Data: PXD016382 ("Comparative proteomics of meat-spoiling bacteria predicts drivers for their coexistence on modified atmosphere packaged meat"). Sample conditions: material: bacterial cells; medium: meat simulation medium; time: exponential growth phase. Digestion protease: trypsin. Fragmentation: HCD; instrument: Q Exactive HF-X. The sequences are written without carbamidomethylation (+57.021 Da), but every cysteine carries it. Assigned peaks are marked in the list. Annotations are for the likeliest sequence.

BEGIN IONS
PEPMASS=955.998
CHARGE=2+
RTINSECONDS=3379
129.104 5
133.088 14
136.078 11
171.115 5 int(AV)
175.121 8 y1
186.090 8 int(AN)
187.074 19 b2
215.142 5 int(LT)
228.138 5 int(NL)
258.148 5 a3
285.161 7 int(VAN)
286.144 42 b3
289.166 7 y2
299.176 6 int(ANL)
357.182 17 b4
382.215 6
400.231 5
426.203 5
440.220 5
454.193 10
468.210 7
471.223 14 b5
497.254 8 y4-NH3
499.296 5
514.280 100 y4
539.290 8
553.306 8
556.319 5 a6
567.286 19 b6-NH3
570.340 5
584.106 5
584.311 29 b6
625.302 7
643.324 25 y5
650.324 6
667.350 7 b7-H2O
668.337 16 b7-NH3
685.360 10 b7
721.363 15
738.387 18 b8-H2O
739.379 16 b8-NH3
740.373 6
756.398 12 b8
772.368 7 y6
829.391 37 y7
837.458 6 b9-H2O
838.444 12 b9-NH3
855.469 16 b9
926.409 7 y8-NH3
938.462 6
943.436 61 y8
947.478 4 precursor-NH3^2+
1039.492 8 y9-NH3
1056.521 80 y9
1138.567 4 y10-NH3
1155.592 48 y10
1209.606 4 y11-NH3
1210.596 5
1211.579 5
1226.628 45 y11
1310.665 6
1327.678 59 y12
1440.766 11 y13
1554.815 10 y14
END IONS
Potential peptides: {"DAVANLTAVLNGEEPQNR": "almost certain"}
Modified residues: none
Formula: C79H131N25O30
Matched intensity: 84%
Backbone bonds with an ion: 15 of 17
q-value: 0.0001
Neutral mass: 1909.981 Da